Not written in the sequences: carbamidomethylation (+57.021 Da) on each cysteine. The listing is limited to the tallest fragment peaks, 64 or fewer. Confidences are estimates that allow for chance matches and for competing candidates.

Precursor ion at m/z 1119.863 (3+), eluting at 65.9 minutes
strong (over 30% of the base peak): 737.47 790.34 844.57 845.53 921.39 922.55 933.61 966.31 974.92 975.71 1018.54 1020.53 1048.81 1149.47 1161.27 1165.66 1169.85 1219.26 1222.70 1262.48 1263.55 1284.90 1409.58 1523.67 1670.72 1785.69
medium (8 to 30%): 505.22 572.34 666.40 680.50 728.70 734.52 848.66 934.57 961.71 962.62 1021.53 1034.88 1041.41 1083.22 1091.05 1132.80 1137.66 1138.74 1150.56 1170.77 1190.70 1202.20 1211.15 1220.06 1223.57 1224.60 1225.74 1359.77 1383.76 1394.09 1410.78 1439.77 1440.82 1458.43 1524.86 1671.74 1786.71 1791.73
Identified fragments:
572.34  y5
790.34  y7 +SM
921.39  y8 +M
1020.53  y9 +V
1149.47  y10 +E
1262.48  y11 +L
1409.58  y12 +F
1523.67  y13 +N
1670.72  y14 +F
1785.69  y15 +D
734.52  b6
1018.54  b9 +NLG
1165.66  b10 +F
1222.70  b11 +G
1359.77  b12 +H
680.50  b12++
844.57  b15++ +NVD
974.92  b17++ +FN
1169.85  b20++ +FLE
1219.26  b21++ +V
1284.90  b22++ +M
1458.43  b25++ +SME
1137.66  a10
737.47  b13++ or b19+++
1048.81  b18++ or y27+++
1394.09  y24++ or b24++
922.55  y8 isotope
1021.53  y9 isotope
1150.56  y10 isotope
1223.57  b11 isotope
1263.55  y11 isotope
1524.86  y13 isotope
1671.74  y14 isotope
1786.71  y15 isotope
Candidate sequences:
- GRFPLYNLGFGHNVDFNFLEVMSMEN[-17.0265]NGR (35%)
- GRFPLYNLGFGHNVDFNFLEVMSMENN[-17.0265]GR (35%)
Neutral mass: 3356.567 Da

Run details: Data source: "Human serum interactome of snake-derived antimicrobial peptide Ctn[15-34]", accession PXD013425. The origin of the sample is Homo sapiens. The proteins had been digested by trypsin. The instrument was LTQ Orbitrap Velos, and the fragmentation method was CID. Fragment tolerance: 0.5 m/z.